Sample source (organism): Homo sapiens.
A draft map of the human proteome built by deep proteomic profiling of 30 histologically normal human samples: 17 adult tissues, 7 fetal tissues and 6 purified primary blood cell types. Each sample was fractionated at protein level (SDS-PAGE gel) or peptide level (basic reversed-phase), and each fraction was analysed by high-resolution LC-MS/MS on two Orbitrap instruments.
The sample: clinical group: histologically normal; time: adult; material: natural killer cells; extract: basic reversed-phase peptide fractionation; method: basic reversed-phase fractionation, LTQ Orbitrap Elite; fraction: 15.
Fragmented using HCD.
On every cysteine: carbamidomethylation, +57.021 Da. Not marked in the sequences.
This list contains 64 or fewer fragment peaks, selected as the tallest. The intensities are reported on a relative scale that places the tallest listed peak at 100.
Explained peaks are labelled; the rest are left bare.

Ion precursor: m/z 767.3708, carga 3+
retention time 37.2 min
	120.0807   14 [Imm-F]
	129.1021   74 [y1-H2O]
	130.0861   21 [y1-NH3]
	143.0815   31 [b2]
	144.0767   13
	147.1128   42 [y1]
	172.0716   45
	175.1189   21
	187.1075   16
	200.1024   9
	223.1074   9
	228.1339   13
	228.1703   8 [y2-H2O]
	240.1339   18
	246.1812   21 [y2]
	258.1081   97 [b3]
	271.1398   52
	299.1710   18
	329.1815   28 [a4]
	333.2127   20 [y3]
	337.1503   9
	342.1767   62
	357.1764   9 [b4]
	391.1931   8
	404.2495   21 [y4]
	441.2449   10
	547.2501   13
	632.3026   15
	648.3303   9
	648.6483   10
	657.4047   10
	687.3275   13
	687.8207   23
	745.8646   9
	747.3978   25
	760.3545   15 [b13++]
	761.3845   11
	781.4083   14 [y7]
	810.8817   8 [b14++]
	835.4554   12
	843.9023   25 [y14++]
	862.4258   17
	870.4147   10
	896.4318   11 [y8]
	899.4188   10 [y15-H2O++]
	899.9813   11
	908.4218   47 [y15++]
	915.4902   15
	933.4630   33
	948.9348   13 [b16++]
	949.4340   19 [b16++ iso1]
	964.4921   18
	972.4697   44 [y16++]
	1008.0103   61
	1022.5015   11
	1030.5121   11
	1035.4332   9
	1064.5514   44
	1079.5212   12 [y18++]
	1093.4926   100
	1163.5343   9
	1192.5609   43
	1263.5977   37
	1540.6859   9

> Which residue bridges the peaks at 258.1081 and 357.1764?
The interval measures 99.0683 and matches valine (V), residue mass 99.0684.

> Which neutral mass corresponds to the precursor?
It is 2299.091 Da, since (m/z − 1.00728) × 3 gives that value.

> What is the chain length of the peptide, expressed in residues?
A total of 20 residues.

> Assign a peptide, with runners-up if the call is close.
AADVKEYERENVDTFEASVK [0.99]

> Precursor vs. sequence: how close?
The error is -2.7 ppm relative to the theoretical m/z of 767.3729.